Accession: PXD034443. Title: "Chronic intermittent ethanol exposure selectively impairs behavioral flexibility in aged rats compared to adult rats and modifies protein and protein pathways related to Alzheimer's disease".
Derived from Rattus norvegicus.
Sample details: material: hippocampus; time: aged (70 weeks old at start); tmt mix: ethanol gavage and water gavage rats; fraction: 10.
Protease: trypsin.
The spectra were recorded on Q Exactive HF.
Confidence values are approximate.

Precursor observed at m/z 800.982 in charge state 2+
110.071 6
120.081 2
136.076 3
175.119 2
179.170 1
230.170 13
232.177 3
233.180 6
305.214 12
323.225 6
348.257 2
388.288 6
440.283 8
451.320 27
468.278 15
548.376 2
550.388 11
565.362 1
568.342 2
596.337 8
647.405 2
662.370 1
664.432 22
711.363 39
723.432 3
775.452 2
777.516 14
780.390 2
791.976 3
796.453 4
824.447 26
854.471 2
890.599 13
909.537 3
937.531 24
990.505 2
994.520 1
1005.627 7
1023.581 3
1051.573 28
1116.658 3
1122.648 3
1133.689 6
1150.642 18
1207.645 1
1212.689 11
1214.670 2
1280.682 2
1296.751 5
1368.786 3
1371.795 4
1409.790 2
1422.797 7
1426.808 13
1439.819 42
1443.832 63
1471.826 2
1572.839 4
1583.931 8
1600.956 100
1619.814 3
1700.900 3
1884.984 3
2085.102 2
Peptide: (+304.21)-YQDLLNVK(+304.21)
Estimated confidence: 0.99
Formula: C61[13C]14H123N13[15N]4O20; Calculated mass: 1599.9481 Da; Share of listed intensity explained: 63%; Neutral mass: 1599.949 Da; Peptide ends: one end was not made by the enzyme; Residues whose order the peaks leave open: none
Ions assigned:
110.071 6 none
120.081 2 none
136.076 3 Y immonium
175.119 2 none
179.170 1 none
230.170 13 none
232.177 3 none
233.180 6 none
305.214 12 whole tag
323.225 6 none
348.257 2 none
388.288 6 none
440.283 8 a1
451.320 27 y1
468.278 15 b1
548.376 2 none
550.388 11 y2
565.362 1 none
568.342 2 a2
596.337 8 b2
647.405 2 y3-NH3
662.370 1 none
664.432 22 y3
711.363 39 b3
723.432 3 none
775.452 2 none
777.516 14 y4
780.390 2 none
791.976 3 prec-H2O++
796.453 4 a4
824.447 26 b4
854.471 2 none
890.599 13 y5
909.537 3 a5
937.531 24 b5
990.505 2 none
994.520 1 none
1005.627 7 y6
1023.581 3 a6
1051.573 28 b6
1116.658 3 y7-NH3
1122.648 3 a7
1133.689 6 y7
1150.642 18 b7
1207.645 1 none
1212.689 11 none
1214.670 2 none
1280.682 2 none
1296.751 5 none
1368.786 3 none
1371.795 4 none
1409.790 2 none
1422.797 7 none
1426.808 13 none
1439.819 42 none
1443.832 63 none
1471.826 2 none
1572.839 4 none
1583.931 8 none
1600.956 100 prec
1619.814 3 none
1700.900 3 none
1884.984 3 none
2085.102 2 none